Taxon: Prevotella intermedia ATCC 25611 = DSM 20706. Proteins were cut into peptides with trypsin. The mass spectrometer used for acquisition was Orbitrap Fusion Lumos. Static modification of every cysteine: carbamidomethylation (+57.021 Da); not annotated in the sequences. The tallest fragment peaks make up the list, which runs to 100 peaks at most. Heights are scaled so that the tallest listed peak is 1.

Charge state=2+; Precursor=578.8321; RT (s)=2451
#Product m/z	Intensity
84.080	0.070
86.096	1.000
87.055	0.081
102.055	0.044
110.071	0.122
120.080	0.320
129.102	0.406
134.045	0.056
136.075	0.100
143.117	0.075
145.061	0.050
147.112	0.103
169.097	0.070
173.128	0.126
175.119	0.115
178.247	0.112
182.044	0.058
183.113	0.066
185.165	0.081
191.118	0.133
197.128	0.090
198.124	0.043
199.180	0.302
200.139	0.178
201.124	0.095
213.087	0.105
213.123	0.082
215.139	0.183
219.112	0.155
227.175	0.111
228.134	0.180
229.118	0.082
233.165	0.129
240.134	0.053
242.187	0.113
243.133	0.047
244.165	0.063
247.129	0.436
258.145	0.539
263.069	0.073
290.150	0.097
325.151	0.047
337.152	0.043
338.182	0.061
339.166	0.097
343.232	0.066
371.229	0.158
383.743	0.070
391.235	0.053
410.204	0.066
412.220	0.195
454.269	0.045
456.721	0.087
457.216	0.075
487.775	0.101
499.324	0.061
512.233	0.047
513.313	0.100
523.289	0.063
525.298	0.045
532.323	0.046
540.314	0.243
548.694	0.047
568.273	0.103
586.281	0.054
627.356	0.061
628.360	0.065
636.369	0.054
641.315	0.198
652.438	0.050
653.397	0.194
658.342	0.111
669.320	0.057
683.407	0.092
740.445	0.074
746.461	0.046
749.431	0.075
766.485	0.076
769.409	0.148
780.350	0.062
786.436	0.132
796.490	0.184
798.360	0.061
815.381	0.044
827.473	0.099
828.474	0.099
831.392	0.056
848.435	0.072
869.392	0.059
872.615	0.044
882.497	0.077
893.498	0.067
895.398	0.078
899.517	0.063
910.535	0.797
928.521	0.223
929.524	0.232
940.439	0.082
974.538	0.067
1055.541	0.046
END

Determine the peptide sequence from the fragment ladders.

Precursor (2+) at m/z 578.8321: neutral mass 1155.650 Da.

y ladder, starting at 19.018 for water plus a proton, read from the C-terminus:
y1 134.045: +115.027 = D
y2 247.129: +113.084 = L/I
y? 658.342: +411.213 = a stretch of undetermined residues
y? 786.436: +128.094 = K
y? 899.517: +113.081 = L/I
MH+ exceeds the last y ion by 257.14, corresponding to a gap consistent with E + K, or R + T

b series, reading in from the N-terminus, initial value a proton (1.007):
b2 145.061: +144.054 = a gap consistent with G + S
b3 258.145: +113.084 = L/I
b4 371.229: +113.084 = L/I
b5 499.324: +128.095 = K
b7 683.407: +184.083 = a gap consistent with P + S
b8 796.490: +113.083 = L/I
b9 910.535: +114.045 = N
Gap between the last b ion and the whole peptide (MH+, less water): 228.11 = a gap consistent with D + L/I, or E + V, or M + P

That gives (144.054 Da)LLK(184.083 Da)LNLD; these steps do not settle the rest. Leu and Ile weigh the same, so both are written L.

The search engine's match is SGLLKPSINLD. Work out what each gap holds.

Gap 144.054 -> SG (144.053)
Gap 184.083 -> PS (184.085)
The peptide's calculated mass is 1155.650 Da.

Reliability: 0.99
Assigned peaks: Imm-L/I (86.096); b9 (910.535); b3 (258.145); y2 (247.129); y6-NH3 (641.315); internal PSIN (412.220); b8 (796.490); b4 (371.229); y7-NH3 (769.409); y7 (786.436); y6 (658.342); b7 (683.407); y2-H2O (229.118); Imm-N (87.055); y8-NH3 (882.497); Imm-K-NH3 (84.080); a4 (343.232); y8 (899.517); b5 (499.324); y1 (134.045); b3-H2O (240.134); b2 (145.061)